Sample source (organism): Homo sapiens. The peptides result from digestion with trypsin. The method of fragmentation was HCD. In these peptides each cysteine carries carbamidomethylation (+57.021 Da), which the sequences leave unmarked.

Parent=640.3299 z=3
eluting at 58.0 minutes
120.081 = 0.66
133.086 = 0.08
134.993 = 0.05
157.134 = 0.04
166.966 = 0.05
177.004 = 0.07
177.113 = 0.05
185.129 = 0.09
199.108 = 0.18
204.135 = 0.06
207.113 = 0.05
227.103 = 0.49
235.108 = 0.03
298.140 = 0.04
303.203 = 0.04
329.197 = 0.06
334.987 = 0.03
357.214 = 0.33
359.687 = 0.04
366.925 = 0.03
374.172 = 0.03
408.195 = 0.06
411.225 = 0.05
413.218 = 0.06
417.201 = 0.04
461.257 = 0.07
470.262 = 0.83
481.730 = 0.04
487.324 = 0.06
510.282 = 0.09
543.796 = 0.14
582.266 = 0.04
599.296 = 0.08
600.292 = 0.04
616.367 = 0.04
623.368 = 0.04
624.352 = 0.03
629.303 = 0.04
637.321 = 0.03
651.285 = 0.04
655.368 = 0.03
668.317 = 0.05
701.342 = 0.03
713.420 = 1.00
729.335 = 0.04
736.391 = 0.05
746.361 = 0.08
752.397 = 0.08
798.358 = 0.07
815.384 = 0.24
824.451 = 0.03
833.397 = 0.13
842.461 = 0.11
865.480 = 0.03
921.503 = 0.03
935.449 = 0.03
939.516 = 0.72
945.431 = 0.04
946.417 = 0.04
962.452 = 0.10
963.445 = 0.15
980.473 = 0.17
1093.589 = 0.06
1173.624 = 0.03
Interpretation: LGNQWFSFPEPEALVGK [confident]
Calculated monoisotopic mass: 1917.9625 Da
Error: +2.8 ppm
Bond coverage: 11 of 16
Protein match: Ferredoxin-fold anticodon-binding domain-containing protein 1 (FDXACB1, Q9BRP7)
Residues whose order the peaks leave open: L1-Q4, A13-L14, G16-K17
Matched peaks: 120.08 -> immonium F, 157.13 -> int. AL-CO, 185.13 -> int. AL, 199.11 -> int. PE-CO, 204.14 -> y2+, 207.11 -> int. FS-CO, 227.10 -> int. PE, 235.11 -> int. FS, 298.14 -> int. PEA, 303.20 -> y3+, 357.21 -> y7++, 374.17 -> int. FPE, 411.23 -> int. PEAL, 413.22 -> b4+, 461.26 -> y9-H2O++, 470.26 -> y9++, 487.32 -> y5+, 543.80 -> y10++, 582.27 -> b5-NH3+, 599.30 -> b5+, 616.37 -> y6+, 637.32 -> int. PEPEAL, 713.42 -> y7+, 729.34 -> b6-NH3+, 746.36 -> b6+, 815.38 -> b7-H2O+, 824.45 -> y8-H2O+, 833.40 -> b7+, 842.46 -> y8+, 921.50 -> y9-H2O+, 939.52 -> y9+, 962.45 -> b8-H2O+, 963.45 -> b8-NH3+, 1173.62 -> y11+